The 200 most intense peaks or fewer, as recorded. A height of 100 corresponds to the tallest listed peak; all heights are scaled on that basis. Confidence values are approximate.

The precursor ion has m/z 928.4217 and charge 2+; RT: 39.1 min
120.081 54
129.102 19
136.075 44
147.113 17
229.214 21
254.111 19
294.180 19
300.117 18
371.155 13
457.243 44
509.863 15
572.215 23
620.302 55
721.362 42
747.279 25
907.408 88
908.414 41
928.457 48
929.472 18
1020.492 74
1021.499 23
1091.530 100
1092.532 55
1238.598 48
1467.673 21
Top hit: ETSADNFAIDATYYFK [very high, 99%]
Modifications: none
Calculated monoisotopic mass: 1854.8312 Da
Mass error: -1.3 ppm
Backbone bonds with an ion: 10 of 15
Organism: Vibrio cholerae
Neutral mass: 1854.829 Da
Fragment ions: 120.081 (Imm-F), 129.102 (y1-H2O), 136.075 (Imm-Y), 147.113 (y1), 294.180 (y2), 300.117 (b3-H2O), 371.155 (b4-H2O), 457.243 (y3), 620.302 (y4), 721.362 (y5), 747.279 (b7-H2O), 907.408 (y7), 908.414 (y7 M+1), 1020.492 (y8), 1021.499 (y8 M+1), 1091.530 (y9), 1092.532 (y9 M+1), 1238.598 (y10), 1467.673 (y12)

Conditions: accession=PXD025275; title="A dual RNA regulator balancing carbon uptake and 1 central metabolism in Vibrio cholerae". organism=Vibrio cholerae O1 biovar El Tor str. N16961. Sample conditions: material: cell lysate immunoprecipitate; genotype: wild type with SPA-tagged vcdP over-expression plasmid; treatment: anti-FLAG pull-down; medium: LB; time: mid-log phase. Peptides were produced with trypsin as the protease. Precursors were fragmented using HCD; instrument: Q Exactive Plus.